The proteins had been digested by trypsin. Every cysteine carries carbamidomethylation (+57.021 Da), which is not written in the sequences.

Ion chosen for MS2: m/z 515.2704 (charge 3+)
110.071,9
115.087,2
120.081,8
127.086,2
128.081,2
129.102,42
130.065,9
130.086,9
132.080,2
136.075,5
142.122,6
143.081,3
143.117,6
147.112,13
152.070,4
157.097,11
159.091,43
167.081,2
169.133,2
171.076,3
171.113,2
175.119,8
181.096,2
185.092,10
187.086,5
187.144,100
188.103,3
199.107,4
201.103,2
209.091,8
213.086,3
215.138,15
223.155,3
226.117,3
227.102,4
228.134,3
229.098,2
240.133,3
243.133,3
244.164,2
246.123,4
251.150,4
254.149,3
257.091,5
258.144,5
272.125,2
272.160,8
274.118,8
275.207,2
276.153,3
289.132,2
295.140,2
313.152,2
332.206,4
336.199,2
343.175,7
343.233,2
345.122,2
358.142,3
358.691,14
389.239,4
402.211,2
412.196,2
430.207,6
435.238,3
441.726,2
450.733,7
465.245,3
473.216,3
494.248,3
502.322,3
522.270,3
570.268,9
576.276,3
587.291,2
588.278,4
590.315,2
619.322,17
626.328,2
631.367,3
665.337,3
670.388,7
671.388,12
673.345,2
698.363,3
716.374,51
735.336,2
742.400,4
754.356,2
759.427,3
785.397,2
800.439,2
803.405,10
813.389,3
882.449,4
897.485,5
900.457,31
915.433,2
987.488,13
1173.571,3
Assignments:
147.11 → y1
275.21 → y2
435.24 → y3
522.27 → y4
619.32 → y5
716.37 → y6
358.69 → y6^2+
803.41 → y7
402.21 → y7^2+
900.46 → y8
450.73 → y8^2+
987.49 → y9
494.25 → y9^2+
1173.57 → y10
587.29 → y10^2+
665.34 → y12^2+
215.14 → b2
272.16 → b3
129.10 → y1-H2O
130.09 → y1-NH3
698.36 → y6-H2O
785.40 → y7-H2O
882.45 → y8-H2O
441.73 → y8-H2O^2+
254.15 → b3-H2O
626.33 → b6-H2O
187.14 → a2
244.16 → a3
143.12 → int(IG-CO)
157.10 → int(GV)
167.08 → int(SP-H2O)
171.11 → int(IG)
185.09 → int(SP)
246.12 → int(WS-CO)
272.13 → int(SPS)
274.12 → int(WS)
289.13 → int(CK)
343.18 → int(GVW)
345.12 → int(PSC)
430.21 → int(GVWS)
473.22 → int(PSCK)
570.27 → int(PPSCK)
159.09 → immonium W
Rank 1: TIGVWSPSPPSCKK, secure, 99%
Molecular formula: C69H110N18O20S
Calculated monoisotopic mass: 1542.7864 Da
Mass error: +1.9 ppm
Bonds covered: 12 of 13
Measured neutral mass: 1542.789 Da
Order not fixed by the main ion series: T1-I2